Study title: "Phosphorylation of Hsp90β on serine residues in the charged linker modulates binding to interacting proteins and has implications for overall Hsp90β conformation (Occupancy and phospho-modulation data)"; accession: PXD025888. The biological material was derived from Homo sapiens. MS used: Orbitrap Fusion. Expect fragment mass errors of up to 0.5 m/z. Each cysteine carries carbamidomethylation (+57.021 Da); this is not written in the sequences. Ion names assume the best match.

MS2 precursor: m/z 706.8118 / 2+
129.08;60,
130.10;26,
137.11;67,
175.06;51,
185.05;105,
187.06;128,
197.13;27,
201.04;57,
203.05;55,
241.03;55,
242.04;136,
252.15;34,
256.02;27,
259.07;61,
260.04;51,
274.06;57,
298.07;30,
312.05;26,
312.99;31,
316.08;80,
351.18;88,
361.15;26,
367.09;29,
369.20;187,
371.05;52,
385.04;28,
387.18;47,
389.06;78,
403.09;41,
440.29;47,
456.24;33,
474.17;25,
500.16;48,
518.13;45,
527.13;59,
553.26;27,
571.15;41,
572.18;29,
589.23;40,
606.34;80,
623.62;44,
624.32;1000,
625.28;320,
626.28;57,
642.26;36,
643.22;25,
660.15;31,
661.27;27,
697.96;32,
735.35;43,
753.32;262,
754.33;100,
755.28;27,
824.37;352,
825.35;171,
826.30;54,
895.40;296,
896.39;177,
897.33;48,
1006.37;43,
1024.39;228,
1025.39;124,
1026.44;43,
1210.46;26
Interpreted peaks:
175.06 a2
185.05 y1 or b2-H2O
203.05 b2
242.04 b3-H2O
260.04 b3
351.18 y3-H2O
361.15 a4
369.20 y3
371.05 b4-H2O
389.06 b4
440.29 y4
500.16 b5-H2O
518.13 b5
527.13 y5
571.15 b6-H2O
589.23 b6
624.32 y6
625.28 y6 13C
642.26 b7-H2O
660.15 b7
735.35 y7-H2O
753.32 y7
754.33 y7 13C
824.37 y8
825.35 y8 13C
895.40 y9
896.39 y9 13C
1006.37 y10-H2O
1024.39 y10
1025.39 y10 13C
Putative peptide: DSGEEAAEPSAPSR(+10)
Reliability: confident, 99%
PTMs: a heavy SILAC label on R14
Molecular formula: C49[13C]6H87N13[15N]4O26
Error: -0.0 ppm
Share of listed intensity explained: 74%
Backbone bonds with an ion: 10 of 13
Protein: Nuclear factor NF-kappa-B p100 subunit (NFKB2, Q00653)
Location: 415-428